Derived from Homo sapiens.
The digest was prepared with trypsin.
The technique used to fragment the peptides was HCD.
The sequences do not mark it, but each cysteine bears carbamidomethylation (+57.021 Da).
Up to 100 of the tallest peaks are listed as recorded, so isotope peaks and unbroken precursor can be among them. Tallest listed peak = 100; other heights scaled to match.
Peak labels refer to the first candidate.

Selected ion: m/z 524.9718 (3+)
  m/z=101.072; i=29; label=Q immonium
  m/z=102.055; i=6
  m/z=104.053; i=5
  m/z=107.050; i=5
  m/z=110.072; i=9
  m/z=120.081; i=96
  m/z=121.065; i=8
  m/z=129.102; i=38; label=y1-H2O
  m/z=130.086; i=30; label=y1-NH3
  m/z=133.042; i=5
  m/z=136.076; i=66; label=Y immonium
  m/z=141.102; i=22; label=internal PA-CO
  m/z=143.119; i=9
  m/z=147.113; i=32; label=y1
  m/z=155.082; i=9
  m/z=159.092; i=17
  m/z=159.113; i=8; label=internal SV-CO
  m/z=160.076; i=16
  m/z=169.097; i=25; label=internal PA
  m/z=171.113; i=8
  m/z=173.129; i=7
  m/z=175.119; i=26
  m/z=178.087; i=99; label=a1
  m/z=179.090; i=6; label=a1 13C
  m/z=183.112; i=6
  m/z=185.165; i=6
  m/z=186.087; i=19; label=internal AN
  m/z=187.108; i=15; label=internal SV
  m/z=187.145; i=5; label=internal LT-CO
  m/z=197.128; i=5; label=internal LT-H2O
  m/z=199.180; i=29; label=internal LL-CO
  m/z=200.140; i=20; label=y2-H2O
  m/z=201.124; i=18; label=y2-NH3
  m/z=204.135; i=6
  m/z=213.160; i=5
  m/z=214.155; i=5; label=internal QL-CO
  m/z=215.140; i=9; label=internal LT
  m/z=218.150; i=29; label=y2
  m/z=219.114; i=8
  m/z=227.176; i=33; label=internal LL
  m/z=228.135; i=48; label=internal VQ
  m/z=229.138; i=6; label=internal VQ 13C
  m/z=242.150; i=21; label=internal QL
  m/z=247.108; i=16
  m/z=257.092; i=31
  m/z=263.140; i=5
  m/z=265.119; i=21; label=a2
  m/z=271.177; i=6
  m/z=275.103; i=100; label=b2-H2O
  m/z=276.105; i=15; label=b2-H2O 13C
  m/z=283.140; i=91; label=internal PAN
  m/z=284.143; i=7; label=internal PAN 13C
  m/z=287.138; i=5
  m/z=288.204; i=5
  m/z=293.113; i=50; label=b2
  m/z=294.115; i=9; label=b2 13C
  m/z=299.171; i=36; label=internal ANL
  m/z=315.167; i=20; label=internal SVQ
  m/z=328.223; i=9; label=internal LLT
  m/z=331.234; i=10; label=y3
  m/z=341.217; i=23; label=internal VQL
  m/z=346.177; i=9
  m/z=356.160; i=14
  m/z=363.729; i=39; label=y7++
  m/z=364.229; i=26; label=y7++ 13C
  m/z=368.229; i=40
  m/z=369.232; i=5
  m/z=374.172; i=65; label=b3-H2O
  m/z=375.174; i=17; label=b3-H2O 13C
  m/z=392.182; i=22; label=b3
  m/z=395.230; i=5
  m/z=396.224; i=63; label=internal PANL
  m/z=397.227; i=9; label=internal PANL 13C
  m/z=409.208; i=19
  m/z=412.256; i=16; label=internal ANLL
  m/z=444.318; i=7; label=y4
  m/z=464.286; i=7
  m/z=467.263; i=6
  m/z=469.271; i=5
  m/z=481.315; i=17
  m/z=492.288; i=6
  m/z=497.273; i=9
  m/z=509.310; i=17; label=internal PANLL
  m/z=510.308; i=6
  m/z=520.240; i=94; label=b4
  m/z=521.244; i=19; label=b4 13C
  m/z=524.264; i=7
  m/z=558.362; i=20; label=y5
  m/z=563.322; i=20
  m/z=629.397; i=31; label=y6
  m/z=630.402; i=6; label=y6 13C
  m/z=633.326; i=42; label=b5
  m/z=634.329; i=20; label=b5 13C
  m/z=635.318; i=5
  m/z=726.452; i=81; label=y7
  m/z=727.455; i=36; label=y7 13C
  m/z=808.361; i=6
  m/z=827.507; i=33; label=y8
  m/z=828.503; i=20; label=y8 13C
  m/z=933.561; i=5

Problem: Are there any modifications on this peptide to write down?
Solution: Yes (acetylation on the N-terminus).

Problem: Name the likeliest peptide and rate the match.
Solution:
1. [Acetyl]-YSVQLLTPANLLAK (confident, 99%)

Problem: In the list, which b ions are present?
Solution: b2, b3, b4 and b5.

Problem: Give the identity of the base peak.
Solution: m/z 275.103: b2-H2O, the first 2 residues (YS), charge 1+ after loss of water.

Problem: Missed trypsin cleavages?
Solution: There are none.

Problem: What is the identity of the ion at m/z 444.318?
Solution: m/z: 444.318 | Ion: y4 | Description: the last 4 residues (LLAK), charge 1+